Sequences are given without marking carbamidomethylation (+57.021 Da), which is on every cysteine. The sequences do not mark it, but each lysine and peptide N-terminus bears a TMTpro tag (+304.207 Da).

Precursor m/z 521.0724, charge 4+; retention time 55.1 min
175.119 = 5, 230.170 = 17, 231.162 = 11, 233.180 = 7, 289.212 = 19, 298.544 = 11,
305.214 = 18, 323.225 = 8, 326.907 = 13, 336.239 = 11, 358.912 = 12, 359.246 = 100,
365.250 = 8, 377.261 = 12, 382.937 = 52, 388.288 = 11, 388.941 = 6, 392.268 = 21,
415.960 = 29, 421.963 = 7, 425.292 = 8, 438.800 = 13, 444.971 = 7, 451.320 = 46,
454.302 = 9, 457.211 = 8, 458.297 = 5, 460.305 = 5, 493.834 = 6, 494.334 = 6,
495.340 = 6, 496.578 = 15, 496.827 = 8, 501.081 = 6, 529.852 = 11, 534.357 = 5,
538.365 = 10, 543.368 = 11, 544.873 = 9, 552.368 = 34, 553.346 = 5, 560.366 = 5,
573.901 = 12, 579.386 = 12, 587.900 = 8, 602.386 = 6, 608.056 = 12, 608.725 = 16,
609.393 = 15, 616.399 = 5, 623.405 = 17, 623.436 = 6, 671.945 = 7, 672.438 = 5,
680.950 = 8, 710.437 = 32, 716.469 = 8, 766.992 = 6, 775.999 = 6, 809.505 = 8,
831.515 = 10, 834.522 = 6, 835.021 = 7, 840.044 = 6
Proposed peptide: RKIS[+79.9663]VVSATK (99%)
Modified residues: phosphorylation on S4
Error: +0.7 ppm
Matched intensity: 33%
Bonds covered: 8 of 9
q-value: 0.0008
Organism: Mus musculus
Peaks accounted for: 451.320 (y1), 552.368 (y2), 623.405 (y3), 710.437 (y4), 809.505 (y5), 231.162 (b1++), 298.544 (b2+++), 336.239 (b3+++), 534.357 (y2-H2O), 438.800 (b2-NH3++), 495.340 (b3-NH3++), 538.365 (b4-H3PO4++), 587.900 (b5-H3PO4++), 680.950 (b7-H3PO4++), 716.469 (b8-H3PO4++), 766.992 (b9-H3PO4++), 496.578 (precursor-H3PO4++++), 305.214 (whole tag), 496.827 (precursor-H3PO4++++ M+1)

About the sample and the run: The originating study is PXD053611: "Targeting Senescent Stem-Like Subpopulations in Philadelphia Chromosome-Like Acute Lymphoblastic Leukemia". Material from Mus musculus was analysed. Sample conditions: run type: fraction series; material: leukemia cells from xenograft; health: CRLF2-rearranged Ph-like B-cell acute lymphoblastic leukemia; treatment: ruxolitinib in vivo; extract: TiO2 phosphopeptide enrichment; mixed channels: ruxolitinib 0, 3, 7, 28, 56 days in two xenograft models; fraction: 10. The digest was prepared with trypsin. Instrument: Q Exactive HF, HCD.